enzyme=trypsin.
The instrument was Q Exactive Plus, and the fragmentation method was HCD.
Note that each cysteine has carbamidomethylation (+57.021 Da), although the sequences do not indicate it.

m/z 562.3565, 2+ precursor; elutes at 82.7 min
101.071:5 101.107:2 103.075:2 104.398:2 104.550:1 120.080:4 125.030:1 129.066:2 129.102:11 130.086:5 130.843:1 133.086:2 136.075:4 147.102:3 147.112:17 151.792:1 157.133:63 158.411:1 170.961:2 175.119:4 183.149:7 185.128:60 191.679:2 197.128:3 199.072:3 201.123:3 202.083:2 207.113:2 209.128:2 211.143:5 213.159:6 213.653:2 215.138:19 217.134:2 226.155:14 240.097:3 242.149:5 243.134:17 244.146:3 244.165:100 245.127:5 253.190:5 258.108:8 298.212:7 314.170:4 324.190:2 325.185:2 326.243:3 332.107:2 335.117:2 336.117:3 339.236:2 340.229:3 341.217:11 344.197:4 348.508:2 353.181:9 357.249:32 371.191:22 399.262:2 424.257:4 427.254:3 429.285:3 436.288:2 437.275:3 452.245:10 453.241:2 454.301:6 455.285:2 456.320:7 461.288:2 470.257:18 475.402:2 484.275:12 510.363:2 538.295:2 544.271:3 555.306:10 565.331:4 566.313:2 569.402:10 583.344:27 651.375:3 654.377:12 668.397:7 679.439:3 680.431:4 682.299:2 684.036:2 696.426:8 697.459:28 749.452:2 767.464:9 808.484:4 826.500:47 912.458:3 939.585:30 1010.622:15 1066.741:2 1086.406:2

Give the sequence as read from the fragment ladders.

The precursor at m/z 562.3565, charge 2+, has a neutral mass of 1122.698 Da.

Starting from water plus a proton (19.018), the y series reads from the C-terminus:
y1 147.112: +128.094 = K
y2 244.165: +97.053 = P
y3 357.249: +113.084 = L/I
y4 456.320: +99.071 = V
y5 569.402: +113.082 = L/I
y6 697.459: +128.057 = Q
y7 826.500: +129.041 = E
y8 939.585: +113.085 = L/I
y9 1010.622: +71.037 = A
Mass difference, last y ion to MH+: 113.08 = L/I

b series, N-terminal residue first, counted from a proton (1.007):
b2 185.128: +184.121 = a gap, perhaps A + L/I
b3 298.212: +113.084 = L/I
b4 427.254: +129.042 = E
b6 668.397: +241.143 = a gap, perhaps L/I + Q
b7 767.464: +99.067 = V
Beyond the last b ion, up to the whole peptide (MH+, less water): 338.23 = an unresolved gap

The spectrum matches LAIEQLVIPK, whose calculated mass is 1122.701 Da. The steps do not tell L from I, so the letters chosen there are not shown by the ladders.

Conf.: almost certain, 99%
Fragment ions: 101.071 immonium Q, 101.107 immonium K, 129.102 y1-H2O, 130.086 y1-NH3, 147.112 y1, 157.133 a2, 183.149 internal-IP-CO, 185.128 b2, 211.143 internal-IP, 213.159 internal-LV, 215.138 internal-IE-CO, 226.155 y2-H2O, 240.097 internal-EQ-H2O, 242.149 internal-QL, 243.134 internal-IE, 244.165 y2, 258.108 internal-EQ, 298.212 b3, 314.170 internal-AIE, 326.243 internal-LVI, 339.236 y3-H2O, 341.217 internal-QLV, 353.181 internal-IEQ-H2O, 357.249 y3, 371.191 internal-IEQ, 399.262 a4, 427.254 b4, 454.301 internal-QLVI, 456.320 y4, 461.288 y8-H2O++, 470.257 internal-EQLV, 484.275 internal-IEQL, 569.402 y5, 651.375 b6-NH3, 668.397 b6, 680.431 y6-NH3, 697.459 y6, 749.452 b7-H2O, 767.464 b7, 808.484 y7-H2O, 826.500 y7, 939.585 y8, 1010.622 y9